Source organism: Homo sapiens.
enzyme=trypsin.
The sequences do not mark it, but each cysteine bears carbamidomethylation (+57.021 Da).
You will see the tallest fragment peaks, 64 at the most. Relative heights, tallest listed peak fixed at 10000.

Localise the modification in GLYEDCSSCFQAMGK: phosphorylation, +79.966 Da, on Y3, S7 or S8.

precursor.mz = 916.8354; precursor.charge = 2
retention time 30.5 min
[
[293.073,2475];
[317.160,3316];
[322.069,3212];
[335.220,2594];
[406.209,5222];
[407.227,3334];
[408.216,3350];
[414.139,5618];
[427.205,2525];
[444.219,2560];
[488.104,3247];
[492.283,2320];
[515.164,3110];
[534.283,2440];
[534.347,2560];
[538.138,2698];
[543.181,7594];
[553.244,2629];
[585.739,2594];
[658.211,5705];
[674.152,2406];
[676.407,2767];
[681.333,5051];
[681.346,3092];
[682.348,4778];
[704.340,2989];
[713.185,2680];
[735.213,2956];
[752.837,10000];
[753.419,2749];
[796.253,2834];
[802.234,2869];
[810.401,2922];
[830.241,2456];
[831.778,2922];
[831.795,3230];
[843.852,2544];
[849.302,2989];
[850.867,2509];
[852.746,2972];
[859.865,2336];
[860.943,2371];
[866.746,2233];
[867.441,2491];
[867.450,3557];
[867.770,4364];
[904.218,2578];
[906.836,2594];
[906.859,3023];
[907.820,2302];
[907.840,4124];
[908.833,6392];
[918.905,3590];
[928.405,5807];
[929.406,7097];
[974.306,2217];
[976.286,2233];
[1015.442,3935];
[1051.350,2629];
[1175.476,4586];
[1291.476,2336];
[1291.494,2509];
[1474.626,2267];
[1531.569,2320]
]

Site: Y3. Peptide: GLY[+79.9663]EDCSSCFQAMGK. The site that agrees with b(3) at 414.139, b(4) at 543.181 and b(5) at 658.211 is Y3 and not S7. Y3 fits b(4) at 543.181, b(5) at 658.211 and y(8) at 928.405; the alternative, S8, fails to.

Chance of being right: 0.99
Ion assignments: 406.209 (y(4)) | 681.333 (y(6)) | 928.405 (y(8)) | 1015.442 (y(9)) | 1175.476 (y(10)) | 831.778 (y(13)^2) | 414.139 (b(3)) | 543.181 (b(4)) | 658.211 (b(5)) | 317.160 (y(3)-18) | 974.306 (b(8)-18) | 907.840 (precursor-18^2) | 488.104 (int. Y[+79.9663]ED)